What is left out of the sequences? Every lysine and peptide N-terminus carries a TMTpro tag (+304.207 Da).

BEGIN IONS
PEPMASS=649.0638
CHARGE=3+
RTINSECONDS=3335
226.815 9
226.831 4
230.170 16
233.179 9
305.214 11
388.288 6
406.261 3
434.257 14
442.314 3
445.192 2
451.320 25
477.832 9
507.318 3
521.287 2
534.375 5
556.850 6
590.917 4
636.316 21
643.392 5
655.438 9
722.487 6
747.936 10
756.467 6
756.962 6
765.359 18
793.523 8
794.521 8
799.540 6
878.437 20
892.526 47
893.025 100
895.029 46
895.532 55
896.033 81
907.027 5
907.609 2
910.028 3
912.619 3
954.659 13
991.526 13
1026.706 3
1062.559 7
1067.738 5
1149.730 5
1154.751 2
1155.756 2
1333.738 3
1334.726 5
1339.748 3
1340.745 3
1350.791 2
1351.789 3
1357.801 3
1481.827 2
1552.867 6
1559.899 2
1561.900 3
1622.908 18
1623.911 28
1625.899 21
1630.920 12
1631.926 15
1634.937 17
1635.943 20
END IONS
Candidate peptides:
* ESDELIAKK 99%
Molecular formula: C68[13C]21H152N14[15N]6O26
Theoretical neutral mass: 1944.1713 Da
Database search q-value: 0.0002
Neutral mass: 1944.170 Da
Residues the ladder does not order: none
What each peak is: {"y1": 451.320, "b3": 636.316, "b5": 878.437, "b4": 765.359, "b1": 434.257, "b6": 991.526, "y3": 954.659, "cleaved tag": 305.214, "b8 2+": 747.936, "y3 2+": 477.832, "y6 2+": 655.438, "b7": 1062.559, "y8 2+ M+1": 756.962, "y8 2+": 756.467, "y4 2+": 534.375, "precursor-NH3 3+": 643.392, "y4": 1067.738, "y5 2+": 590.917, "y2 2+": 442.314, "a1": 406.261, "int. SDEL": 445.192, "b2": 521.287}

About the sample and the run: The protease used was trypsin. Spectra were acquired on Orbitrap Fusion Lumos.